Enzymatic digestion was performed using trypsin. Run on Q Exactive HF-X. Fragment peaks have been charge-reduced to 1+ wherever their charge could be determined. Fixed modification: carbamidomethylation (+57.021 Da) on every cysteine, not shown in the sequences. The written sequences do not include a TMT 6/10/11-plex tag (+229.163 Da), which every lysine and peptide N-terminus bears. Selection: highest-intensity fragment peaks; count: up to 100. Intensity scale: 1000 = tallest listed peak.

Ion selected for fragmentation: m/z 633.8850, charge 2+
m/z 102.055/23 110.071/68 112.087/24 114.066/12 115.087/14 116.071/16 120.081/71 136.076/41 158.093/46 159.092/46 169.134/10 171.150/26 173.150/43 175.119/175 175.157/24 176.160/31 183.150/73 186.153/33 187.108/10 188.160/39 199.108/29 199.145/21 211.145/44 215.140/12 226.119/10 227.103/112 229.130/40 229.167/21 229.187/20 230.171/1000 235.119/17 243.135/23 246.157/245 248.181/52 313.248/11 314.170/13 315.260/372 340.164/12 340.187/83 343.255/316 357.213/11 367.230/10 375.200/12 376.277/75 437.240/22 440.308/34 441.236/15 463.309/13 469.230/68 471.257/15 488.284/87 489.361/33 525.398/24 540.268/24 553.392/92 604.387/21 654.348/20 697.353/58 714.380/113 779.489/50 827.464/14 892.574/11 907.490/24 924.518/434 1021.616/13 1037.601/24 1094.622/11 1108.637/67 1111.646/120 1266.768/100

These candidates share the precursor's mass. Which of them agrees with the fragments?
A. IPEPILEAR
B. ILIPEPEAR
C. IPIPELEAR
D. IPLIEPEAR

The answer is IPIPELEAR, option C. Ion matches (b and y): 11 for A, 7 for B, 13 for C and 11 for D.

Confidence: near certain
Matched peaks: {"tag ion": 230.171, "y8": 924.518, "a1": 315.260, "b1": 343.255, "y2": 246.157, "y1": 175.119, "y6": 714.380, "int. PE": 227.103, "parent": 1266.768, "b3": 553.392, "y4": 488.284, "int. IPE": 340.187, "int. PI-CO": 183.150, "int. PELE": 469.230, "y6-NH3": 697.353, "b5": 779.489, "y1-NH3": 158.093, "int. PI": 211.145, "y2-NH3": 229.130, "b2": 440.308, "int. PE-CO": 199.108, "imm(R-NH3)": 112.087, "y8-NH3": 907.490, "int. PELEA": 540.268, "a3": 525.398, "imm(E)": 102.055, "int. EL": 243.135, "int. PIPE": 437.240, "y4-NH3": 471.257, "y7": 827.464, "int. LEA": 314.170, "b7": 1021.616, "y3": 375.200, "int. EL-CO": 215.140, "b6": 892.574}